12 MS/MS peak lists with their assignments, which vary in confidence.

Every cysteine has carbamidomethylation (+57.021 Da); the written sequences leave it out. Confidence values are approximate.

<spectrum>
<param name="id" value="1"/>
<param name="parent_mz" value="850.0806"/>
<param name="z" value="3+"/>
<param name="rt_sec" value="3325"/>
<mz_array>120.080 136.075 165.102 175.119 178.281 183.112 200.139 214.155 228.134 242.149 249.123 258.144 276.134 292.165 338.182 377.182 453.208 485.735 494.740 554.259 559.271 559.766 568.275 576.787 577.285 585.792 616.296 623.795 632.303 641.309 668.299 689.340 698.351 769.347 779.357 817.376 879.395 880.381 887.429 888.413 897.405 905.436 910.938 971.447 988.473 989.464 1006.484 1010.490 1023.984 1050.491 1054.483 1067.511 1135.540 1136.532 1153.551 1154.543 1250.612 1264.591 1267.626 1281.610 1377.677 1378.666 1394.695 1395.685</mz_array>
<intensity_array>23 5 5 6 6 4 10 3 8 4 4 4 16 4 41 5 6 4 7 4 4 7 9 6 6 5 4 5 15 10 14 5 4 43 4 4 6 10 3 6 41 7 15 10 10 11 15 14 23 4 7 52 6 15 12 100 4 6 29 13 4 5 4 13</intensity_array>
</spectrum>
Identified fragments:
y1: 175.12
y2: 338.18
y3: 453.21
y4: 554.26
y5: 668.30
y6: 769.35
y7: 897.41
y8: 1010.49
y9: 1067.51
y10: 1154.54
y11: 1267.63
y12: 1395.69
y12^2: 698.35
b2: 228.13
b8: 905.44
b9: 1006.48
b10: 1153.55
b10^2: 577.29
b11: 1281.61
b11^2: 641.31
b12: 1394.70
y7-H2O: 879.40
y7-NH3: 880.38
y9-NH3: 1050.49
y12-NH3: 1378.67
b7-NH3: 817.38
b8-H2O: 887.43
b8-NH3: 888.41
b9-H2O: 988.47
b9-NH3: 989.46
b9-H2O^2: 494.74
b10-H2O: 1135.54
b10-NH3: 1136.53
b10-H2O^2: 568.28
b11-NH3: 1264.59
b11-H2O^2: 632.30
b12-NH3: 1377.68
b12-NH3^2: 689.34
a2: 200.14
int(QI-CO): 214.16
int(QI): 242.15
int(TF): 249.12
int(ISG): 258.14
int(FQ): 276.13
int(YK): 292.17
int(TFQ): 377.18
Imm-F: 120.08
Imm-Y: 136.08
Best hit: QVYKGEEATFQISGLQTNTDYR
ID confidence: very high
Formula: C111H170N30O39 | Mass error: -1.6 ppm | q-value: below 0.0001 | Source protein: Fibronectin type III domain-containing protein 3B (FNDC3B, Q53EP0) | Protein positions: 1101-1122 | Stretches of unproven order: Q1-V2, Y3-A8

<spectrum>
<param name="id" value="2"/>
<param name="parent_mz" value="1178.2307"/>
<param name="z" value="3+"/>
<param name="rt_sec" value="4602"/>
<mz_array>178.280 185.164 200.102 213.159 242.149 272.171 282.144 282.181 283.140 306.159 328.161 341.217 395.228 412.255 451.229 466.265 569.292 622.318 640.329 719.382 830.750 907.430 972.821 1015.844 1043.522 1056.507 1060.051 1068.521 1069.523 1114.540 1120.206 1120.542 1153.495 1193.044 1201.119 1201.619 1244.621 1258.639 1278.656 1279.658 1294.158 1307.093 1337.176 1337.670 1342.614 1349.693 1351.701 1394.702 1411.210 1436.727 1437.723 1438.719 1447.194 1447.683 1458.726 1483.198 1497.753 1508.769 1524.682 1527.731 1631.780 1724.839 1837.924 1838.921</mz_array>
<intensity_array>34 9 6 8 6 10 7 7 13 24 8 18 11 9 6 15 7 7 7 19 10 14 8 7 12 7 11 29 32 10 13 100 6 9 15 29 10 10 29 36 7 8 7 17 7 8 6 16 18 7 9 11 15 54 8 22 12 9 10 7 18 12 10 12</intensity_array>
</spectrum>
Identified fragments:
y2: 306.16
y8: 907.43
y10: 1153.50
y14: 1524.68
y32^3: 1120.21
b6: 569.29
b7: 640.33
b7-H2O: 622.32
b22-NH3^2: 1068.52
Best hit: SSPPSIAPLALDSADLSEEKGSVQMDSTLQGDMR
ID confidence: low

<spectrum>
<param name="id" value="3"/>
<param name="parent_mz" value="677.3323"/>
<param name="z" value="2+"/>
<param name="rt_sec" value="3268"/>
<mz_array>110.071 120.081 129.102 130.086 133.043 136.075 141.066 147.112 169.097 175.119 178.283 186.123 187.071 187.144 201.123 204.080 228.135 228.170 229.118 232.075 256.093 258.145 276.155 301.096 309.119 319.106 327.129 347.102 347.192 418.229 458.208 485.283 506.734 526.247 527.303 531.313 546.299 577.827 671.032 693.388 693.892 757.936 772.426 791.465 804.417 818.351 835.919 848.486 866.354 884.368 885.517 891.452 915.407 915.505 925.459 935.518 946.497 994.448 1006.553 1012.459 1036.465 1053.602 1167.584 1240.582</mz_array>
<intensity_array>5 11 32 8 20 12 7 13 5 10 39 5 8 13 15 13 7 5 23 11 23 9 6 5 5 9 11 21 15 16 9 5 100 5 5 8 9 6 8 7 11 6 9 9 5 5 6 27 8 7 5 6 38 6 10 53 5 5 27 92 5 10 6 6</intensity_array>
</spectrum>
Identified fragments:
y1: 147.11
y2: 276.16
y4: 526.25
y6: 818.35
y7: 915.41
y7^2: 458.21
y8: 1012.46
y8^2: 506.73
b2: 229.12
y1-H2O: 129.10
y1-NH3: 130.09
y2-H2O: 258.15
y8-H2O: 994.45
a2: 201.12
Imm-Y: 136.08
Best hit: IDIPPYESYEK
ID confidence: very high
Formula: C63H92N12O21 | Mass error: +0.0 ppm | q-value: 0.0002 | Stretches of unproven order: I1-D2, Y6-E7, S8-Y9

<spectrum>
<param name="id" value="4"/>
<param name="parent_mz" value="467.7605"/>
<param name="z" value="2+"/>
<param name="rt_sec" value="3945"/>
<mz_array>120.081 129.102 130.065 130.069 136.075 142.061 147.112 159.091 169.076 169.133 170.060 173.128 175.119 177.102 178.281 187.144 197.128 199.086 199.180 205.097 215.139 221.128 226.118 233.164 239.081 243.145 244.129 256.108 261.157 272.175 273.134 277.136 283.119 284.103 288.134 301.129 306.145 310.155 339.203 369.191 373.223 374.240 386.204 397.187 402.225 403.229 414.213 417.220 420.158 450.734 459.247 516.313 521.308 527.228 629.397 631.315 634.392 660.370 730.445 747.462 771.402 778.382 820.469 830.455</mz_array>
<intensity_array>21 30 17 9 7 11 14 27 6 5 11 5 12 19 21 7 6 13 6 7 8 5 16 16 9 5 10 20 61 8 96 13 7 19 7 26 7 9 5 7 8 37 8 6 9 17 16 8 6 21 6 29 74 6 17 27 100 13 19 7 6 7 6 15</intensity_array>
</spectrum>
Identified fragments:
y1: 147.11
y2: 261.16
y3: 374.24
y4: 521.31
y5: 634.39
y6: 820.47
b2: 301.13
b3: 414.21
y1-H2O: 129.10
y2-H2O: 243.15
y2-NH3: 244.13
y6-NH3^2: 402.23
b2-H2O: 283.12
b2-NH3: 284.10
b3-NH3: 397.19
a2: 273.13
p-NH3^2: 459.25
Imm-F: 120.08
Imm-W: 159.09
Best hit: NWLFLNK
ID confidence: very high
Formula: C46H67N11O10 | Mass error: -0.8 ppm | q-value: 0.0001 | Source protein: Ubiquitin carboxyl-terminal hydrolase 32 (USP32, Q8NFA0) | Protein positions: 148-154 | Stretches of unproven order: none

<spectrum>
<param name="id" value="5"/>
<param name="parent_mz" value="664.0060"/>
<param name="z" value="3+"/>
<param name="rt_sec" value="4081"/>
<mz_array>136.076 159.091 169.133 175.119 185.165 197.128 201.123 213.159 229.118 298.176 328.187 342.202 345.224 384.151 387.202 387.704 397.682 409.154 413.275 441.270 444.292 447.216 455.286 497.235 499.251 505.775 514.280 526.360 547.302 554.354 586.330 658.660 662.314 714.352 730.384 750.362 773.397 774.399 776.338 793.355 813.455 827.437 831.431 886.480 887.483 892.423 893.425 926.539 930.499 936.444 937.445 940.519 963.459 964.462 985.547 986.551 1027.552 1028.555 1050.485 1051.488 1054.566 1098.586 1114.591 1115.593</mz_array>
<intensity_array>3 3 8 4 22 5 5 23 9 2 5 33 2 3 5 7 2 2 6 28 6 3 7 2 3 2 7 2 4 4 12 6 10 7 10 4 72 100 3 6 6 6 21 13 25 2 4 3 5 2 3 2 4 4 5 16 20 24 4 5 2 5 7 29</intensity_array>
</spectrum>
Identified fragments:
y6: 750.36
y7: 936.44
y8: 1050.49
b7: 714.35
b8: 827.44
b9: 940.52
b10: 1054.57
y2-NH3: 201.12
Imm-W: 159.09
Best hit: GRLGSQDLLNWCMQIAK
ID confidence: high
Formula: C85H140N26O25S2 | Mass error: +1.9 ppm | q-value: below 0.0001 | Source protein: Receptor tyrosine-protein kinase erbB-2 (ERBB2, P04626) | Protein positions: 815-831 | Stretches of unproven order: G1-D7, C12-K17
Probable co-eluting peptide: PSSINYMVAPVTGNDVGIR/3 at m/z 664.01, with y1 175.12, y3 345.22, y4 444.29, b5 499.25, b6 662.31, y7 730.38, b7 793.36, y8 831.43, b8 892.42, y9 930.50, b9 963.46, y10 1027.55, y11 1098.59

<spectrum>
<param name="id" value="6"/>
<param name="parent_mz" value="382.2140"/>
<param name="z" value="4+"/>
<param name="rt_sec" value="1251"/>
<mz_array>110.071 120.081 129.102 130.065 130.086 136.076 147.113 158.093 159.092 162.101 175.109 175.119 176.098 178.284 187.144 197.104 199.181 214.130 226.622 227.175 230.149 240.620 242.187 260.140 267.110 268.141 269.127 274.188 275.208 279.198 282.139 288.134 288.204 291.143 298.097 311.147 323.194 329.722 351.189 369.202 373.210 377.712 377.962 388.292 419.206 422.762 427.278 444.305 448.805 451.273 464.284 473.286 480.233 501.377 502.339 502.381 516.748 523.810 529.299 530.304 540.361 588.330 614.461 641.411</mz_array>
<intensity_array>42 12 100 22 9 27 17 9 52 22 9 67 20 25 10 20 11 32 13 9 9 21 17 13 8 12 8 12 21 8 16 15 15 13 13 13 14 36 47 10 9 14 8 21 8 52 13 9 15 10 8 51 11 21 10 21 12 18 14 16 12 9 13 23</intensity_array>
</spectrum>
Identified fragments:
y1: 175.12
y3: 444.31
y4^2: 279.20
y5^2: 329.72
y6^2: 422.76
y7^2: 473.29
y8^2: 523.81
y9^2: 588.33
b2: 214.13
b3: 351.19
b3^2: 176.10
b4: 480.23
b4^2: 240.62
b5^2: 291.14
y1-NH3: 158.09
y3-NH3: 427.28
y4-NH3: 540.36
y5-NH3: 641.41
y7-H2O^2: 464.28
b2-NH3: 197.10
b5-H2O^2: 282.14
a3: 323.19
p-H2O^4: 377.71
p-NH3^4: 377.96
int(IL-CO): 199.18
int(IL): 227.18
int(TW-CO): 260.14
int(HE): 267.11
int(TW): 288.13
Imm-H: 110.07
Imm-W: 159.09
Best hit: GRHETTWTILRR
ID confidence: very high
Formula: C66H108N24O18 | Mass error: -0.3 ppm | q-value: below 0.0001 | Source protein: Mitochondrial Rho GTPase 2 (RHOT2, Q8IXI1) | Protein positions: 262-273 | Stretches of unproven order: G1-R2, L10-R11

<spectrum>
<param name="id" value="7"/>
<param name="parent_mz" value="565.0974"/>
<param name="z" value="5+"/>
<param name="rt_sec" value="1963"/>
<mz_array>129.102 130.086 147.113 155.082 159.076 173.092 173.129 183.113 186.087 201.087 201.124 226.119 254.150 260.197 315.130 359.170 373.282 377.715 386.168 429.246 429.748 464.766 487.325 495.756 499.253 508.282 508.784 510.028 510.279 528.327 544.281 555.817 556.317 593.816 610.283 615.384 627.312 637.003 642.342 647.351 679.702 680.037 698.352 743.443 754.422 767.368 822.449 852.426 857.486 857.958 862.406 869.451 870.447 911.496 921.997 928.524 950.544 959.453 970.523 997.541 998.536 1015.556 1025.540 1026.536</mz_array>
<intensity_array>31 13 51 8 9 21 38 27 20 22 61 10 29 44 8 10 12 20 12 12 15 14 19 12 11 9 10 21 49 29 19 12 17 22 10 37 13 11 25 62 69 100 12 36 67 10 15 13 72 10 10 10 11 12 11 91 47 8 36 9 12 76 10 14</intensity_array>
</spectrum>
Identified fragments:
y1: 147.11
y4: 528.33
y6: 754.42
y6^2: 377.72
y8: 950.54
y14^2: 822.45
y17^2: 922.00
y18^2: 970.52
y18^3: 647.35
y19^3: 679.70
b2: 201.09
b4: 386.17
b5: 499.25
b6: 627.31
b7: 698.35
y1-H2O: 129.10
y1-NH3: 130.09
b6-NH3: 610.28
b8-H2O: 767.37
a2: 173.09
int(PGA): 226.12
int(EGQ): 315.13
y19^3 13C: 680.04
Best hit: AEGQLQASPPGAAEGHLEKPVPEPQRK
ID confidence: very high
Formula: C122H197N37O40 | Mass error: -0.4 ppm | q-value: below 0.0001 | Source protein: Isoform 2 of NADH dehydrogenase [ubiquinone] flavoprotein 3, mitochondrial (NDUFV3, P56181-2) | Protein positions: 318-344 | Stretches of unproven order: A1-E2, G3-Q4, G11-A13, E14-K19, P20-V21, P22-E23, P24-R26

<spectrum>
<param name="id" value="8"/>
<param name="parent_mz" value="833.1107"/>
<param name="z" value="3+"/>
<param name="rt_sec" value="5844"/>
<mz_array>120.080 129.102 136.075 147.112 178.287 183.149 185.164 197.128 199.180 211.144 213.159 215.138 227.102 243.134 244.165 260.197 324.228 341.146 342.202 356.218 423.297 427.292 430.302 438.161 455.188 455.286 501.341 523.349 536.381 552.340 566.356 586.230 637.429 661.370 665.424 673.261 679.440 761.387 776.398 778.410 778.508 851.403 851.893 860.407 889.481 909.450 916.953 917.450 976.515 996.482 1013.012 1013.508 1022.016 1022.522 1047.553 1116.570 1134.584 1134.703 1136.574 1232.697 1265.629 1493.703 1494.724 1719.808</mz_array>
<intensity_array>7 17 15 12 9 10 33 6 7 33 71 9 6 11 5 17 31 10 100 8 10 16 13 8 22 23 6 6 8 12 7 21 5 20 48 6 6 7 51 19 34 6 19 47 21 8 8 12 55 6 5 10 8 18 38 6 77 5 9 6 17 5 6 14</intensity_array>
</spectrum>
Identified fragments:
y1: 147.11
y2: 260.20
y4: 430.30
y5: 501.34
y6: 661.37
y7: 776.40
y8: 889.48
y9: 976.52
y10: 1047.55
y11: 1134.58
y12: 1265.63
y14: 1493.70
y16: 1719.81
y16^2: 860.41
y17^2: 916.95
y19^2: 1022.02
b2: 213.16
b3: 342.20
b4: 455.29
b5: 552.34
b6: 665.42
b7: 778.51
b11: 1232.70
y1-H2O: 129.10
y11-H2O: 1116.57
y16-H2O^2: 851.40
y16-NH3^2: 851.89
y19-H2O^2: 1013.01
y19-NH3^2: 1013.51
a2: 185.16
a4: 427.29
a6: 637.43
int(IP-CO): 183.15
int(IP): 211.14
int(LE-CO): 215.14
int(PE): 227.10
int(LE): 243.13
int(IPL): 324.23
int(PEN): 341.15
int(LEI): 356.22
int(PENN): 455.19
int(PENNM): 586.23
int(PENNMS): 673.26
y17^2 13C: 917.45
y19^2 13C: 1022.52
Best hit: VLEIPLLPENNMSASIDCAGILK
ID confidence: high
Formula: C109H185N27O35S2 | Mass error: +5.4 ppm | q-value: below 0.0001 | Source protein: Nuclear factor of activated T-cells, cytoplasmic 3 (NFATC3, Q12968) | Protein positions: 520-542 | Stretches of unproven order: V1-L2, P8-E9, G20-I21

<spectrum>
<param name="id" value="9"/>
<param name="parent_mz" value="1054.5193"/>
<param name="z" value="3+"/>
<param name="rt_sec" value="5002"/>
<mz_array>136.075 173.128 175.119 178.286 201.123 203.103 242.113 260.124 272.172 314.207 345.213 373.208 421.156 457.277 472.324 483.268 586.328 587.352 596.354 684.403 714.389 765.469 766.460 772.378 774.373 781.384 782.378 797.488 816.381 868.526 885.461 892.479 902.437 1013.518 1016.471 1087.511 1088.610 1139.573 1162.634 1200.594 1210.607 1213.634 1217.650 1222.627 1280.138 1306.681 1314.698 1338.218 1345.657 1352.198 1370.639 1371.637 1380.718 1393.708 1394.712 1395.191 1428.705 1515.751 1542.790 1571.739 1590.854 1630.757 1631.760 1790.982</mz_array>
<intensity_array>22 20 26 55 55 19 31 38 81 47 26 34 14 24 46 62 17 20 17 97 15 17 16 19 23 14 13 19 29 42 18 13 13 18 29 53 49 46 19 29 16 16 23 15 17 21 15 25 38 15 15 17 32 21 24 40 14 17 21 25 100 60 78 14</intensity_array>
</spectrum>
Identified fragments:
y1: 175.12
y7: 774.37
y8: 902.44
y9: 1016.47
y10: 1087.51
y11: 1200.59
y13: 1428.71
b6: 772.38
b7: 885.46
b8: 1013.52
b10: 1213.63
b14: 1515.75
b26-NH3^2: 1371.64
Imm-Y: 136.08
Best hit: RSYFAFLQTVTGSGMSEVIANQGAENVER
ID confidence: high
Formula: C136H213N39O46S | Mass error: +3.6 ppm | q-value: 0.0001 | Source protein: Exportin-T (XPOT, O43592) | Protein positions: 796-824 | Stretches of unproven order: R1-F6, T9-V10, T11-G14, M15-S16, E17-V18, G23-E28

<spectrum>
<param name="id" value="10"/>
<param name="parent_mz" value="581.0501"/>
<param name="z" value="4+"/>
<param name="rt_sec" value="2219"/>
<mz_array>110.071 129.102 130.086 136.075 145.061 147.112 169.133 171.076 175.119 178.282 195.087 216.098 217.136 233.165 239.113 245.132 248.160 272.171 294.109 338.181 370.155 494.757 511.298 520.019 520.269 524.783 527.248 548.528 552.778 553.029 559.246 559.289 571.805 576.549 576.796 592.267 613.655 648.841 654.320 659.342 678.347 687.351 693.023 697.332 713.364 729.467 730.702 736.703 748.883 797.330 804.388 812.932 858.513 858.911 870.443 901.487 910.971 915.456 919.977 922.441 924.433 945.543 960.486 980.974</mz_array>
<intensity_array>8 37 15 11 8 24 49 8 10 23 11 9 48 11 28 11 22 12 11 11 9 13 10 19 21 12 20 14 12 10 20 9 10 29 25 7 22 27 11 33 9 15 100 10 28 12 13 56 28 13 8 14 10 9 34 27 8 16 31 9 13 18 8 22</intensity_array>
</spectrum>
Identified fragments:
y1: 147.11
y2: 248.16
y11^2: 648.84
y12^2: 713.36
y13^2: 748.88
y14^2: 812.93
y15^2: 870.44
y16^2: 919.98
y16^3: 613.66
y17^3: 659.34
y17^4: 494.76
y18^3: 693.02
y18^4: 520.02
y19^3: 736.70
y19^4: 552.78
b2: 245.13
b6: 697.33
b16^2: 924.43
b17^2: 980.97
b17^3: 654.32
y1-H2O: 129.10
y1-NH3: 130.09
y16-H2O^2: 910.97
a2: 217.14
p-H2O^4: 576.55
p-NH3^4: 576.80
int(TH): 239.11
int(THV): 338.18
int(MTH): 370.16
Imm-H: 110.07
Imm-Y: 136.08
y18^4 13C: 520.27
y19^4 13C: 553.03
Best hit: LMTHVDKAEGTTYRDELLTK
ID confidence: very high
Formula: C100H165N27O34S | Mass error: -0.9 ppm | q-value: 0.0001 | Source protein: AP-3 complex subunit delta-1 (AP3D1, O14617) | Protein positions: 380-399 | Stretches of unproven order: G10-E16

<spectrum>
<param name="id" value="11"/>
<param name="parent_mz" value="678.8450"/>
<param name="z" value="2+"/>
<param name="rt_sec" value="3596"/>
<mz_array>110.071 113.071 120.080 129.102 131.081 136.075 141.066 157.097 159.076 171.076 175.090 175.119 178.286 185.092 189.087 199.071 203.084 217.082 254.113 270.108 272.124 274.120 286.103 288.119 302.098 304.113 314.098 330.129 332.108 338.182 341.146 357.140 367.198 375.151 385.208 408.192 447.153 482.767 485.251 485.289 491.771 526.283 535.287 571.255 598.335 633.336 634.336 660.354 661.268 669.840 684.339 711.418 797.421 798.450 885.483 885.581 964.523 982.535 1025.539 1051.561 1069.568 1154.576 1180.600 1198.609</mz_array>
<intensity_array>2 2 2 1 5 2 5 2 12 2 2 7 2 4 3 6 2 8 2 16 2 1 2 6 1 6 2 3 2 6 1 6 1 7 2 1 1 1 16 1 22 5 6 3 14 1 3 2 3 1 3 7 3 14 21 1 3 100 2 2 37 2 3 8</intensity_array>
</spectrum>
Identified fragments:
y1: 175.12
y2: 338.18
y3: 485.25
y4: 598.34
y5: 711.42
y6: 798.45
y7: 885.48
y8: 982.54
y8^2: 491.77
y9: 1069.57
y9^2: 535.29
y10: 1198.61
b2: 159.08
b3: 288.12
b4: 375.15
y8-H2O: 964.52
y8-H2O^2: 482.77
y9-H2O: 1051.56
y9-H2O^2: 526.28
y10-H2O: 1180.60
b2-H2O: 141.07
b3-H2O: 270.11
b4-H2O: 357.14
a2: 131.08
p-H2O^2: 669.84
int(SP-CO): 157.10
int(SP): 185.09
int(SE-CO): 189.09
int(SE-H2O): 199.07
int(SE): 217.08
int(SPS-H2O): 254.11
int(SPS): 272.12
int(SES-H2O): 286.10
int(SES): 304.11
int(PSSL): 385.21
Imm-F: 120.08
Imm-Y: 136.08
Best hit: ASESPSSLIFYR
ID confidence: very high
Formula: C61H93N15O20 | Mass error: +2.4 ppm | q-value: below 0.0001 | Source protein: FYVE, RhoGEF and PH domain-containing protein 5 (FGD5, Q6ZNL6) | Protein positions: 715-726 | Stretches of unproven order: A1-S2

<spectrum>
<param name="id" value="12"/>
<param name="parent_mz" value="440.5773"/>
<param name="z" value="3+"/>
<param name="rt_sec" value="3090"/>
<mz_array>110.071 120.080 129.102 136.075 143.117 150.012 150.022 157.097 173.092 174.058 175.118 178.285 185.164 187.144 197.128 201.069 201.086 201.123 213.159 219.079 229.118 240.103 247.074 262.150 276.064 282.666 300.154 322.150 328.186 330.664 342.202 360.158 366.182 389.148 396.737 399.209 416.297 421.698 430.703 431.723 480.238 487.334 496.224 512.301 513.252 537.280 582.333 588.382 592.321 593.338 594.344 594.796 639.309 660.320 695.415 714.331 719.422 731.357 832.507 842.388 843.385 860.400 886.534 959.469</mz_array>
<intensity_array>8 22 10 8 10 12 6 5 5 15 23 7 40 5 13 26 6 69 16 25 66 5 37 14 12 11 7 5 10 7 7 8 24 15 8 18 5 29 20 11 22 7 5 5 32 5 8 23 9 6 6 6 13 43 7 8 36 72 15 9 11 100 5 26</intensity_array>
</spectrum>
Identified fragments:
y1: 175.12
y3: 416.30
y4: 487.33
y5: 588.38
y6: 719.42
y7: 832.51
b6-H2O: 714.33
Best hit: VCDLIMTAIKR
ID confidence: high
Formula: C56H102N16O16S2 | Mass error: -0.0 ppm | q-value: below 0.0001 | Source protein: E3 ubiquitin-protein ligase HUWE1 (HUWE1, Q7Z6Z7) | Protein positions: 1461-1471 | Stretches of unproven order: V1-L4, I9-K10

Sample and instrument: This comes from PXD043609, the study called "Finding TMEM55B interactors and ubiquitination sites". The sample is from Homo sapiens. Proteolytic enzyme: trypsin. The peptide ions were fragmented by HCD; the mass spectrometer was Orbitrap Fusion Lumos.